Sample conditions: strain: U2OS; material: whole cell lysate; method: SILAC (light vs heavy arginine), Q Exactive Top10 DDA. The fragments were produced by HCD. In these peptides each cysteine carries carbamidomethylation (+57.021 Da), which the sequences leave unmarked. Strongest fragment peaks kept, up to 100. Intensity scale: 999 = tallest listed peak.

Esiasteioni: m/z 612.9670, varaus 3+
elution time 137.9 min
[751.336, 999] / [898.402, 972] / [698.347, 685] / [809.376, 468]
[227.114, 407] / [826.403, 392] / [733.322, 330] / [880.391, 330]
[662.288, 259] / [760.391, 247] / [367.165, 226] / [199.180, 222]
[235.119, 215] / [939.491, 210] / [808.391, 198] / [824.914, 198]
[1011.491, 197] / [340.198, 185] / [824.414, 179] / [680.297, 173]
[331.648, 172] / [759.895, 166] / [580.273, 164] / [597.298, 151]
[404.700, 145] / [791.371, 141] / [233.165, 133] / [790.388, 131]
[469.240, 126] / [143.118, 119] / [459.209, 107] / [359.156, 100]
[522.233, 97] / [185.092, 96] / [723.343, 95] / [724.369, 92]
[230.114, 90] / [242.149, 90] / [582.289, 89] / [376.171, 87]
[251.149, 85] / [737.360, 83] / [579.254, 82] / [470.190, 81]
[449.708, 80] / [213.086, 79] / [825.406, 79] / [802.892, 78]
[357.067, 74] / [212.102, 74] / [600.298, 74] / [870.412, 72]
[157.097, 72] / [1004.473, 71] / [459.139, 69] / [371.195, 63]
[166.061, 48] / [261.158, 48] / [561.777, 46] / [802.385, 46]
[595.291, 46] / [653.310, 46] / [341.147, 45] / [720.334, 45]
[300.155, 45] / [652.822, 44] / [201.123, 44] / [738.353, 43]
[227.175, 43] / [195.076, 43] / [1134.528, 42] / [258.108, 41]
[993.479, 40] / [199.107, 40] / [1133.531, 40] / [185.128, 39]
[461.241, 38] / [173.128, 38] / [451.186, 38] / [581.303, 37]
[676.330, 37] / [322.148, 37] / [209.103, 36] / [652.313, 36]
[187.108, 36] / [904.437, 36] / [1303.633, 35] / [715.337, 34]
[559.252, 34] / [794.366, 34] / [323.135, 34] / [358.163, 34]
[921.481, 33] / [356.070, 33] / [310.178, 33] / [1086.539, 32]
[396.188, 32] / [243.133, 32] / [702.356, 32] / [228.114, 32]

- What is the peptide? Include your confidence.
  PHSEAGTAFIQTQQ(deam)LHA
Estimated confidence: 98%

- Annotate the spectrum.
  y2-H2O 209.103
int(QT-H2O) 212.102
y2 227.114
int(QT) 230.114
int(FI-CO) 233.165
b2 235.119
int(IQ) 242.149
int(Q(deam)L) 243.133
int(LH) 251.149
int(QQ(deam)) 258.108
int(FI) 261.158
b3 322.148
b7-H2O^2 331.648
y3 340.198
int(TQQ(deam)-H2O) 341.147
int(TQQ(deam)) 359.156
b8-H2O^2 367.165
int(QQ(deam)L) 371.195
b8^2 376.171
y7-H2O^2 404.700
b9^2 449.708
b4 451.186
y8-H2O^2 461.241
y4 469.240
b5 522.233
b6 579.254
y5-NH3 580.273
y5 597.298
b7-H2O 662.288
b7 680.297
y6 698.347
a8 723.343
b8-H2O 733.322
b8 751.336
y7-H2O 808.391
y7-NH3 809.376
y7 826.403
y16^2 870.412
b9-H2O 880.391
b9 898.402
y8-H2O 921.481
y8 939.491
b10-H2O 993.479
b10 1011.491
y9 1086.539

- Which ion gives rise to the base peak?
  Ion: b8. m/z: 751.336. Corresponds to the first 8 residues (PHSEAGTA), charge 1+.